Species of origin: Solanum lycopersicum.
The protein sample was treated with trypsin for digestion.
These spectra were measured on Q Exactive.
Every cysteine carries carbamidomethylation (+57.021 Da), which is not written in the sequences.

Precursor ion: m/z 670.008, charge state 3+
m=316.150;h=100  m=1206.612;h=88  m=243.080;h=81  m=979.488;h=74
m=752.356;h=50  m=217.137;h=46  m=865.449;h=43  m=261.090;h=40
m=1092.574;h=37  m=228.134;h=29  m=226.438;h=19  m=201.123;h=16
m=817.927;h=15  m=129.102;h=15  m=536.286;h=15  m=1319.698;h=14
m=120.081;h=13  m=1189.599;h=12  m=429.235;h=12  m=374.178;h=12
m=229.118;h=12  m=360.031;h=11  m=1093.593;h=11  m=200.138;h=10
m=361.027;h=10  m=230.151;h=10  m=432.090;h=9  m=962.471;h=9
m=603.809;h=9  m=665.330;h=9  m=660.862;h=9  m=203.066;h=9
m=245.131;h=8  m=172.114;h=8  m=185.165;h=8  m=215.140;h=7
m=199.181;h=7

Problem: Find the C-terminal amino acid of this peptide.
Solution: Lysine, K.

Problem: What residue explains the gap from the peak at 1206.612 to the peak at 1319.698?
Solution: Peak-to-peak difference 113.086; matches leucine or isoleucine (L/I), residue mass 113.084.

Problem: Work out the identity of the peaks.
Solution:
- y4, 536.286
- y5 +E, 665.330
- y6 +S, 752.356
- y7 +L, 865.449
- y8 +N, 979.488
- y9 +L, 1092.574
- y10 +N, 1206.612
- y10^2, 603.809
- y11 +I, 1319.698
- y14^2 +SDL, 817.927
- b2 +[Acetyl]-SM, 261.090
- b3 +I, 374.178
- y1-18, 129.102
- y8-17, 962.471
- y10-17, 1189.599
- b2-18, 243.080
- int. IN-28, 200.138
- int. IS, 201.123
- int. SD, 203.066
- int. MI-28, 217.137
- int. IN, 228.134
- int. DL, 229.118
- int. TK, 230.151
- int. MI, 245.131
- int. ISD, 316.150
- int. ISDL, 429.235

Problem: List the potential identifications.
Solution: [Acetyl]-SMISDLINLNLSECTKK (prob. 99%)

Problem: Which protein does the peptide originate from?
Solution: Glutamine synthetase (LOC101261030, A0A3Q7GIP0), residues 2 to 18.